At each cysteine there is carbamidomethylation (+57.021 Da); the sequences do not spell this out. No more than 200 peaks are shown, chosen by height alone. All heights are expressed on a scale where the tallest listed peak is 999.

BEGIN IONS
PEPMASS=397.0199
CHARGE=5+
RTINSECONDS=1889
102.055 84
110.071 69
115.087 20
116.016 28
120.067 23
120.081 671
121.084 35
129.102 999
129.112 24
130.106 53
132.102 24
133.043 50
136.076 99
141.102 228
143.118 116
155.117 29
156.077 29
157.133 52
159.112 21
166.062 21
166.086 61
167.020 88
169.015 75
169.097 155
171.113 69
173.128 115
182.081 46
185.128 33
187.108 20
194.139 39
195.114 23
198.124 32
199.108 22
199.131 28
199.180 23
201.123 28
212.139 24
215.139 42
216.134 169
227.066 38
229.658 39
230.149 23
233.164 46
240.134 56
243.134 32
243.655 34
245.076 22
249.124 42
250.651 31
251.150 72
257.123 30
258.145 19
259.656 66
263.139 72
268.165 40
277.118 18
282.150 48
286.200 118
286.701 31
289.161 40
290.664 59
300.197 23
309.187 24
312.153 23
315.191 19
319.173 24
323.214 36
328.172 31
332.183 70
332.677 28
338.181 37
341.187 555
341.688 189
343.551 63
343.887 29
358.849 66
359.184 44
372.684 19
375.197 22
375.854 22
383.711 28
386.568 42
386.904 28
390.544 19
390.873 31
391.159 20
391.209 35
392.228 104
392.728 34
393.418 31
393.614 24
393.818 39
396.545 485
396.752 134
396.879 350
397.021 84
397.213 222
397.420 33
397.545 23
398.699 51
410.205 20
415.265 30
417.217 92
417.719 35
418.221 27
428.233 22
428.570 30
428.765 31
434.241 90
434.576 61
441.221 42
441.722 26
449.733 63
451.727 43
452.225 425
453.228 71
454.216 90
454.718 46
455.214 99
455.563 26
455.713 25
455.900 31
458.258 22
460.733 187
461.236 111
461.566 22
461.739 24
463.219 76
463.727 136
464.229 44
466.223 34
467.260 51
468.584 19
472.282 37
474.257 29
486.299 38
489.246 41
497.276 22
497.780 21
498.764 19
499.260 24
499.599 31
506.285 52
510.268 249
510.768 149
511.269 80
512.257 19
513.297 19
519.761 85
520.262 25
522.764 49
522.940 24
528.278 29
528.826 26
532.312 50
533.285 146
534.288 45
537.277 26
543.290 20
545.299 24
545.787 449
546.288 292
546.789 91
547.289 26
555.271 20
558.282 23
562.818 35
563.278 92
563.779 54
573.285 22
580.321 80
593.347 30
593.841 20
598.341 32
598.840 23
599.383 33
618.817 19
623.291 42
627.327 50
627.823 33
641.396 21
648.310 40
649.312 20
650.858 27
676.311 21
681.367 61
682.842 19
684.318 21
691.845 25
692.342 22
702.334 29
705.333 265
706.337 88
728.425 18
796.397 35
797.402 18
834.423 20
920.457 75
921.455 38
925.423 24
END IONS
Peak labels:
* 102.06 = E immonium
* 129.11 = R immonium
* 136.08 = Y immonium
* 182.08 = y1
* 198.12 = b2-H2O
* 199.11 = b2-NH3
* 199.13 = b4-H2O^2
* 216.13 = b2
* 243.66 = b5^2
* 282.15 = y4-NH3^2
* 290.66 = y4^2
* 300.20 = b6^2
* 315.19 = b9^3
* 332.18 = y5-H2O^2
* 332.68 = y5-NH3^2
* 338.18 = y2
* 341.19 = y5^2
* 341.69 = y5^2 M+1
* 375.85 = y9^3
* 393.42 = prec-H2O^5
* 393.61 = prec-NH3^5
* 393.82 = prec-NH3^5 M+1
* 397.02 = prec^5
* 398.70 = y6^2
* 415.27 = b4
* 428.77 = b8^2
* 434.24 = b12^3
* 434.58 = b12^3 M+1
* 452.23 = y3
* 453.23 = y3 M+1
* 454.22 = y7-H2O^2
* 454.72 = y7-H2O^2 M+1
* 458.26 = int. LEKS
* 463.22 = y7^2
* 472.28 = b9^2
* 486.30 = b5
* 499.26 = y12^3
* 499.60 = y12^3 M+1
* 519.76 = y8^2
* 520.26 = y8^2 M+1
* 522.94 = y13^3
* 528.83 = b10^2
* 563.28 = y9^2
* 563.78 = y9^2 M+1
* 580.32 = y4
* 593.35 = b11^2
* 599.38 = b6
* 618.82 = y10-NH3^2
* 627.33 = y10^2
* 650.86 = b12^2
* 681.37 = y5
* 682.84 = y11-H2O^2
* 691.85 = y11^2
* 692.34 = y11^2 M+1
* 728.43 = b7
* 796.40 = y6
* 797.40 = y6 M+1
Peptide candidates: {"SKKAALEKSLEDTKNRY": 0.99}
Modified residues: none
Monoisotopic mass: 1980.0640 Da
Precursor mass error: -0.4 ppm
Share of listed intensity explained: 26%
Bond coverage: 14 of 16
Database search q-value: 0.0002
Taxon: Homo sapiens
Residues the ladder does not order: S1-K2, K3-A4
Likely interfering peptide: PAVSKGDGMRGL (3+), giving y1 132.10, b2 169.10, b3 268.17, y5 533.29, y6 648.31, y7 705.33, y9 920.46

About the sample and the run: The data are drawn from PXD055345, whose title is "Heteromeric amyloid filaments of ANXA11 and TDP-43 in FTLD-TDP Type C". The analysed material came from Homo sapiens. Sample details: material: prefrontal cortex, sarkosyl-insoluble filament extract; clinical group: FTLD-TDP type C; extract: sarkosyl-insoluble, chymotrypsin digest; fraction: 3. The digesting enzyme was chymotrypsin. Run on Q Exactive Plus, fragmented with HCD.